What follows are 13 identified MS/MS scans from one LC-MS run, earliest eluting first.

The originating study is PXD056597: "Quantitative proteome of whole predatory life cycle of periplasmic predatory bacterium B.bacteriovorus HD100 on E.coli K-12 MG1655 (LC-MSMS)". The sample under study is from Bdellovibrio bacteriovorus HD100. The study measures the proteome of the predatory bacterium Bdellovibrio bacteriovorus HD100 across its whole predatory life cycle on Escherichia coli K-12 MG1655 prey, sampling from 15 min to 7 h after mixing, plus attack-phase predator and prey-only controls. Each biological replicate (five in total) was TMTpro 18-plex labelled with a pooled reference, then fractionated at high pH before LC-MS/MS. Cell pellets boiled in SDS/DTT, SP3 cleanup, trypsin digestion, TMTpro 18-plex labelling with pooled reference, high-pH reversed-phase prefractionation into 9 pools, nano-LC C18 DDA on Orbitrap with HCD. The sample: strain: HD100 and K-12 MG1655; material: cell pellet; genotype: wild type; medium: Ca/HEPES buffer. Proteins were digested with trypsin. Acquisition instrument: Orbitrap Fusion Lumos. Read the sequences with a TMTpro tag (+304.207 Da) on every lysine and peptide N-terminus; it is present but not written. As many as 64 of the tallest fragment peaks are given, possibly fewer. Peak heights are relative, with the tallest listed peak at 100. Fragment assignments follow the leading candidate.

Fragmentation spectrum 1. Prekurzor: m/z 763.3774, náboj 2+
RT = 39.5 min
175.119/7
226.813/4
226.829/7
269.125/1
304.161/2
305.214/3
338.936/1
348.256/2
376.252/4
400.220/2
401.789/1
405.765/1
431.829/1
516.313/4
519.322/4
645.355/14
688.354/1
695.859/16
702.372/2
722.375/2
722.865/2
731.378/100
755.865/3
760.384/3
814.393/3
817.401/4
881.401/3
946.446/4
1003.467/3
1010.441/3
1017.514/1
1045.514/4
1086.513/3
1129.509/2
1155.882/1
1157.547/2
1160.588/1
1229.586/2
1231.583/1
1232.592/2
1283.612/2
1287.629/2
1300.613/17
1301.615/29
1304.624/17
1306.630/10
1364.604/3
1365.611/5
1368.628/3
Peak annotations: 175.12 is y1 +R, 304.16 is y2 +E, 516.31 is y4 +VI, 645.36 is y5 +E, 760.38 is y6 +D, 1003.47 is y8 +NE, 376.25 is b1 +A, 881.40 is b5, 1010.44 is b6 +E, 400.22 is y3-NH3, 702.37 is b4-CH4SO, 817.40 is b5-CH4SO, 946.45 is b6-CH4SO, 1045.51 is b7-CH4SO, 1287.63 is b9-CH4SO, 348.26 is a1, 731.38 is precursor-CH4SO++, 305.21 is whole tag
Putative peptide: AM[+15.9949]NEDEVIER [very likely]
Modified residues: oxidation on M2
Bond coverage: 7 of 9

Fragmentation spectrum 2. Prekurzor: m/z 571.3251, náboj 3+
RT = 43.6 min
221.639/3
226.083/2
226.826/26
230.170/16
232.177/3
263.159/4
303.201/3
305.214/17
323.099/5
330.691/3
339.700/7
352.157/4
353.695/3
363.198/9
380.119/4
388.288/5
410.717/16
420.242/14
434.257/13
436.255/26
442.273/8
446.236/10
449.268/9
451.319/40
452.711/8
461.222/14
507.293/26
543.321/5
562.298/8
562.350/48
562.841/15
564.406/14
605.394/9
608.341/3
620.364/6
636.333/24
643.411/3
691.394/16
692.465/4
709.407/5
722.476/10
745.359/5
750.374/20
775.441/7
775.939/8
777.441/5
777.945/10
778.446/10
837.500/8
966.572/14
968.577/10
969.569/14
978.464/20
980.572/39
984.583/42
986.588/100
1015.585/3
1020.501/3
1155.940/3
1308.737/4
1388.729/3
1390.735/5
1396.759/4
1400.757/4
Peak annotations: 451.32 is y1 +K, 564.41 is y2 +L, 692.47 is y3 +Q, 442.27 is b1 +H, 221.64 is b1++, 543.32 is b2 +T, 353.70 is b3++ +Y, 410.72 is b4++ +N, 446.24 is b5++ +A, 1020.50 is b6 +E, 263.16 is b2-H2O++, 305.21 is whole tag
Putative peptide: HTYNAEQLK [very likely]
Modified residues: only the fixed ones
Bond coverage: 8 of 8

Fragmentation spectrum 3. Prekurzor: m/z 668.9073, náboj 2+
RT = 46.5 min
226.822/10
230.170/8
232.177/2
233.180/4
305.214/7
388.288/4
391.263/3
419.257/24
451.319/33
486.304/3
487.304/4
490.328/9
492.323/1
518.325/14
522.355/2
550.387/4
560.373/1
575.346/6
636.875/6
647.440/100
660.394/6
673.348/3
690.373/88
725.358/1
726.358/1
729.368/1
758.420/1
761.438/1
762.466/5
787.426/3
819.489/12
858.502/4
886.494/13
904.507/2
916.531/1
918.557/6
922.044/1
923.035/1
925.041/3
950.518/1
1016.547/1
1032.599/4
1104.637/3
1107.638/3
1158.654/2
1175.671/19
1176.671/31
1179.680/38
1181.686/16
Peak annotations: 451.32 is y1 +K, 550.39 is y2 +V, 647.44 is y3 +P, 762.47 is y4 +D, 819.49 is y5 +G, 918.56 is y6 +V, 419.26 is b1 +N, 518.33 is b2 +V, 575.35 is b3 +G, 690.37 is b4 +D, 787.43 is b5 +P, 886.49 is b6 +V, 673.35 is b4-NH3, 391.26 is a1, 490.33 is a2, 858.50 is a6, 660.39 is precursor-NH3++, 305.21 is whole tag
Putative peptide: NVGDPVK [near certain]
Modified residues: only the fixed ones
Bond coverage: 6 of 6

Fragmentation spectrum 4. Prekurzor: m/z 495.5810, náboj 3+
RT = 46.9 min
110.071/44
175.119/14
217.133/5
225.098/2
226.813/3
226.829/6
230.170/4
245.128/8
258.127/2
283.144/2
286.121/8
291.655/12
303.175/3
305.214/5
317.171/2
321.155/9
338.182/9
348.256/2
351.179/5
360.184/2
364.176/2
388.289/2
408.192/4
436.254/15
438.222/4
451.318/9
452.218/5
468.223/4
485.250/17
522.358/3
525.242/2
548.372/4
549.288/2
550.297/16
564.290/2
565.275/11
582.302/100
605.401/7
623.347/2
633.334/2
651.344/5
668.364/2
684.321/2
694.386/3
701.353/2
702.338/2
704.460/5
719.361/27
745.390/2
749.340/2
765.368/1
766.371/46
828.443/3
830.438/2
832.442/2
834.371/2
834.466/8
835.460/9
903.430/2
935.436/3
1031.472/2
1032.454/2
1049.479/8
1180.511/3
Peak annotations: 175.12 is y1 +R, 338.18 is y2 +Y, 485.25 is y3 +F, 582.30 is y4 +P, 291.66 is y4++, 719.36 is y5 +H, 360.18 is y5++, 935.44 is y7 +TD, 468.22 is y7++, 1049.48 is y8 +N, 525.24 is y8++, 436.25 is b1 +M, 550.30 is b2 +N, 651.34 is b3 +T, 766.37 is b4 +D, 903.43 is b5 +H, 452.22 is b5++, 321.16 is y2-NH3, 564.29 is y4-H2O, 565.28 is y4-NH3, 283.14 is y4-NH3++, 702.34 is y5-NH3, 1031.47 is y8-H2O, 1032.45 is y8-NH3, 633.33 is b3-H2O, 749.34 is b4-NH3, 623.35 is a3, 217.13 is internal PF-CO, 245.13 is internal PF, 408.19 is internal PFY, 110.07 is imm. H, 305.21 is whole tag
Putative peptide: MNTDHPFYR [near certain]
Modified residues: only the fixed ones
Bond coverage: 8 of 8

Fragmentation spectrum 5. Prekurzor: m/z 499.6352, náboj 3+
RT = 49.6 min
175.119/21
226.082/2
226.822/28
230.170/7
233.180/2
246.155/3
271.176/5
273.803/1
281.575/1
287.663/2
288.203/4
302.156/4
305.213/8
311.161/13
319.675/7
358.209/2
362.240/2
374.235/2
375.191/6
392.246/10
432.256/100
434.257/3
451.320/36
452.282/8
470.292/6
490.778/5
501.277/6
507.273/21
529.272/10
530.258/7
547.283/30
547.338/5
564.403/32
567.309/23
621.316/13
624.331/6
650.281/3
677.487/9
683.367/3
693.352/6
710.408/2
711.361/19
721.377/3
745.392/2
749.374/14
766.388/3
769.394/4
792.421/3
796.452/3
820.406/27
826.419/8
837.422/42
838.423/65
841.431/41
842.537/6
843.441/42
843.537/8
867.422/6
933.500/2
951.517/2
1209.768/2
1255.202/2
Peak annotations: 451.32 is y1 +K, 564.40 is y2 +I, 677.49 is y3 +I, 392.25 is b1 +S, 507.27 is b2 +D, 621.32 is b3 +N, 749.37 is b4 +Q, 820.41 is b5 +A, 933.50 is b6 +I, 721.38 is a4, 792.42 is a5, 305.21 is whole tag
Putative peptide: SDNQAIIK [near certain]
Modified residues: only the fixed ones
Bond coverage: 7 of 7

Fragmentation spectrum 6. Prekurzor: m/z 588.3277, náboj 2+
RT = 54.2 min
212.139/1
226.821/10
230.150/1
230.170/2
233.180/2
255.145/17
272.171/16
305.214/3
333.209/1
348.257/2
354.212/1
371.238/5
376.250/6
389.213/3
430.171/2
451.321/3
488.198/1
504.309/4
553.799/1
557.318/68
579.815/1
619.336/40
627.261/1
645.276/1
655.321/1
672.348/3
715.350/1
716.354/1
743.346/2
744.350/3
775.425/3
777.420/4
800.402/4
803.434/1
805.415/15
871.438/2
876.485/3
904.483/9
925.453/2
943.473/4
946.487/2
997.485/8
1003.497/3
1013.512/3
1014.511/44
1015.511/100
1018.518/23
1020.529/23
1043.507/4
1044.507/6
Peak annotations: 272.17 is y2 +PR, 371.24 is y3 +V, 557.32 is y4 +W, 672.35 is y5 +D, 800.40 is y6 +Q, 376.25 is b1 +A, 504.31 is b2 +Q, 619.34 is b3 +D, 805.42 is b4 +W, 904.48 is b5 +V, 255.15 is y2-NH3, 354.21 is y3-NH3, 655.32 is y5-NH3, 348.26 is a1, 777.42 is a4, 876.49 is a5, 579.82 is precursor-NH3++, 430.17 is internal QDW, 305.21 is whole tag
Putative peptide: AQDWVPR [near certain]
Modified residues: only the fixed ones
Bond coverage: 5 of 6

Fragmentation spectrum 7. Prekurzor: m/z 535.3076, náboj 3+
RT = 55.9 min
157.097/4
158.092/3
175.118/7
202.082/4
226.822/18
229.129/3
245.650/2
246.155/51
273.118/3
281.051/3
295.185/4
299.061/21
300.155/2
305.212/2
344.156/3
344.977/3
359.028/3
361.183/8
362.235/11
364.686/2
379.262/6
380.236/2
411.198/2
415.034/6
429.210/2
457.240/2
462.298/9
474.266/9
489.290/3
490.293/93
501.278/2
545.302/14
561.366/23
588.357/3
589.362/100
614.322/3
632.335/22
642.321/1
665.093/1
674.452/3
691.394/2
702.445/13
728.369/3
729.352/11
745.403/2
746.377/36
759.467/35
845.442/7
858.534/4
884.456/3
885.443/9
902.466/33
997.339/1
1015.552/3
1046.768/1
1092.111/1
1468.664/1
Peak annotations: 175.12 is y1 +R, 246.16 is y2 +A, 361.18 is y3 +D, 474.27 is y4 +I, 545.30 is y5 +A, 632.34 is y6 +S, 746.38 is y7 +N, 845.44 is y8 +V, 902.47 is y9 +G, 1015.55 is y10 +I, 362.24 is b1 +G, 490.29 is b2 +Q, 589.36 is b3 +V, 702.45 is b4 +I, 759.47 is b5 +G, 858.53 is b6 +V, 158.09 is y1-NH3, 229.13 is y2-NH3, 344.16 is y3-NH3, 457.24 is y4-NH3, 614.32 is y6-H2O, 728.37 is y7-H2O, 729.35 is y7-NH3, 364.69 is y7-H2O++, 884.46 is y9-H2O, 885.44 is y9-NH3, 462.30 is a2, 561.37 is a3, 674.45 is a4, 157.10 is internal GV, 202.08 is internal NS, 273.12 is internal NSA, 300.16 is internal AID, 305.21 is whole tag
Putative peptide: GQVIGVNSAIDAR [near certain]
Modified residues: only the fixed ones
Bond coverage: 12 of 12

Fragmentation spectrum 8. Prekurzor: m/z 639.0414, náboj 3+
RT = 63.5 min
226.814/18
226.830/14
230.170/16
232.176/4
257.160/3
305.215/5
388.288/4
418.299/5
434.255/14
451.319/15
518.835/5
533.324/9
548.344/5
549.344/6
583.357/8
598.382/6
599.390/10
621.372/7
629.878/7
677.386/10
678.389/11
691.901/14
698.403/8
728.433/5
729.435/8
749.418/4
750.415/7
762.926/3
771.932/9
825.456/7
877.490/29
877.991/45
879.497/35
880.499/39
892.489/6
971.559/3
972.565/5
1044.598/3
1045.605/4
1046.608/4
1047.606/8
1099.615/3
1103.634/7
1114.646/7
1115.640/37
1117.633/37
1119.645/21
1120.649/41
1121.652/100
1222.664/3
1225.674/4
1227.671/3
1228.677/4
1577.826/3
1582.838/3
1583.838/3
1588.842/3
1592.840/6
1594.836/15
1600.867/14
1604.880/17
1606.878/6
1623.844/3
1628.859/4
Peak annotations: 621.37 is y5, 750.42 is y6 +E, 691.90 is y9++ +AKE, 749.42 is y10++ +D, 418.30 is b1 +L, 533.32 is b2 +D, 518.84 is b4++ +AK, 583.36 is b5++ +E, 698.40 is b7++ +ET, 771.93 is b8++ +F, 257.16 is y2-NH3, 762.93 is b8-H2O++, 305.22 is whole tag
Putative peptide: LDAKEETFVVR [very likely]
Modified residues: only the fixed ones
Bond coverage: 7 of 10

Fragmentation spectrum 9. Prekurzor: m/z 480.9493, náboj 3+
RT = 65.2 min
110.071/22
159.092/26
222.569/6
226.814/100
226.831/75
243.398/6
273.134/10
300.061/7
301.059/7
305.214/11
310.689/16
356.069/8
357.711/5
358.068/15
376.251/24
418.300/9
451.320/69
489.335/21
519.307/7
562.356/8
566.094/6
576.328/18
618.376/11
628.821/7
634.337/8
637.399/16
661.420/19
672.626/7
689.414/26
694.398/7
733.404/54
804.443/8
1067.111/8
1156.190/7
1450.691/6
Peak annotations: 451.32 is y1 +K, 637.40 is y2 +W, 376.25 is b1 +A, 489.34 is b2 +I, 618.38 is b3 +E, 733.40 is b4 +D, 804.44 is b5 +A, 310.69 is y2-NH3++, 159.09 is imm. W, 305.21 is whole tag
Putative peptide: AIEDAWK [near certain]
Modified residues: only the fixed ones
Bond coverage: 6 of 6

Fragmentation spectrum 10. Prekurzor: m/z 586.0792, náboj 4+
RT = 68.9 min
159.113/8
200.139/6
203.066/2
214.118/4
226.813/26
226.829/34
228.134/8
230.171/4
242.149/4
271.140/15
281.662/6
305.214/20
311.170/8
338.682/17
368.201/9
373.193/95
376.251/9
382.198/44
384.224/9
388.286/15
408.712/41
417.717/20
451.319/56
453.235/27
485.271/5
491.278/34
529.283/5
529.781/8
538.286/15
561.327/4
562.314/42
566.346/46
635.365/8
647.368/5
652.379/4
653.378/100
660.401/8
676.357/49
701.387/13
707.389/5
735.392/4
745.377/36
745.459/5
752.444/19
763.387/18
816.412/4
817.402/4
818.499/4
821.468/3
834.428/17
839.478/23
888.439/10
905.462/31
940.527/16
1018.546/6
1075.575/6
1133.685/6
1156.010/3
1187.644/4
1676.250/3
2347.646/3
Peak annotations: 451.32 is y1 +K, 566.35 is y2 +D, 653.38 is y3 +S, 752.44 is y4 +V, 839.48 is y5 +S, 940.53 is y6 +T, 376.25 is b1 +A, 491.28 is b2 +D, 562.31 is b3 +A, 676.36 is b4 +N, 763.39 is b5 +S, 834.43 is b6 +A, 905.46 is b7 +A, 1018.55 is b8 +L, 1075.58 is b9 +G, 635.37 is y3-H2O, 821.47 is y5-H2O, 745.38 is b5-H2O, 816.41 is b6-H2O, 817.40 is b6-NH3, 888.44 is b7-NH3, 735.39 is a5, 200.14 is internal NL-CO, 203.07 is internal SD, 214.12 is internal VN, 228.13 is internal NL, 242.15 is internal ALG, 271.14 is internal GVN, 384.22 is internal LGVN, 305.21 is whole tag
Putative peptide: ADANSAALGVNLTSVSDK [near certain]
Modified residues: only the fixed ones
Bond coverage: 15 of 17

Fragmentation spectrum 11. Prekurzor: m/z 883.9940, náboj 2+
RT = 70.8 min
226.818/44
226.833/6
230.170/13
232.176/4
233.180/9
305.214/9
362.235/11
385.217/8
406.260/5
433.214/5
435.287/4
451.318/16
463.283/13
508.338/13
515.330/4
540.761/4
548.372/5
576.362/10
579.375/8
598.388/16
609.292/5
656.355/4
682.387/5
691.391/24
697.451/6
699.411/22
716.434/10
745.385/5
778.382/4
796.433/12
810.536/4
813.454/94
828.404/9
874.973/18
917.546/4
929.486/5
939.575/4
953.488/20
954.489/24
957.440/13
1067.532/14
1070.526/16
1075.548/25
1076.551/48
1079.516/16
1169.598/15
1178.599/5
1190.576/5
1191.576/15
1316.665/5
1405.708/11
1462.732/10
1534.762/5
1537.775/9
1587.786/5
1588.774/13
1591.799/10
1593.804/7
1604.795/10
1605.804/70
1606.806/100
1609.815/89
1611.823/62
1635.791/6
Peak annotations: 451.32 is y1 +K, 598.39 is y2 +F, 697.45 is y3 +V, 810.54 is y4 +L, 939.58 is y5 +E, 406.26 is b1 +T, 656.36 is b3 +YS, 828.40 is b5 +GD, 957.44 is b6 +E, 1070.53 is b7 +L, 1169.60 is b8 +V, 1316.67 is b9 +F, 874.97 is precursor-H2O++, 305.21 is whole tag
Putative peptide: TYSGDELVFK [very likely]
Modified residues: only the fixed ones
Bond coverage: 7 of 9

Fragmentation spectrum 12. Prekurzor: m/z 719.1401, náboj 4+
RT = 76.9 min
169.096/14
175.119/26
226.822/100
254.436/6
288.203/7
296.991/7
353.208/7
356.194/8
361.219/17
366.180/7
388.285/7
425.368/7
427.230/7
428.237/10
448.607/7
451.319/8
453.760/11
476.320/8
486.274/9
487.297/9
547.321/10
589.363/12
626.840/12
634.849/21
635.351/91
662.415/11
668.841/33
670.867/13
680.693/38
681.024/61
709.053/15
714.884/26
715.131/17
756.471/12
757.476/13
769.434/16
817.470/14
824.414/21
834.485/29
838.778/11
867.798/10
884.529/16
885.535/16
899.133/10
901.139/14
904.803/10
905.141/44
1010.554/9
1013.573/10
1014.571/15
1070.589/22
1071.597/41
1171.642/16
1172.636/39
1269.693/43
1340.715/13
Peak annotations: 175.12 is y1 +R, 361.22 is y3 +SV, 453.76 is y7++, 668.84 is y11++, 824.41 is y14++ +PVD, 680.69 is y17+++ +HVR, 834.49 is b5, 486.27 is b6++ +H, 769.43 is b11++, 714.88 is precursor-NH3++++, 681.02 is y17+++ M+1, 715.13 is precursor-NH3++++ M+1
Putative peptide: LTVTDHVRPVDSEVDRFIESVR [very likely]
Modified residues: only the fixed ones
Bond coverage: 7 of 21

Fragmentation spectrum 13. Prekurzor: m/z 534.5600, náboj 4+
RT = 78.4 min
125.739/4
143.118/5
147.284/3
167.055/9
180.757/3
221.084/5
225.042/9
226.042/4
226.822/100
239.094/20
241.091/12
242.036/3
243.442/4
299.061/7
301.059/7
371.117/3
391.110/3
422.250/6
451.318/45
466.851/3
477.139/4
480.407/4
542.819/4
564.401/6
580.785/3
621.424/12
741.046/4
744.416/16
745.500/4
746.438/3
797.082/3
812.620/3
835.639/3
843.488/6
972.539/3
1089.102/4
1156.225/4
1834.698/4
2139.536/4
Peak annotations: 451.32 is y1 +K, 564.40 is y2 +I, 621.42 is y3 +G, 744.42 is b4, 843.49 is b5 +V
Putative peptide: LDPNVQLDDSIGIK [very likely]
Modified residues: only the fixed ones
Bond coverage: 5 of 13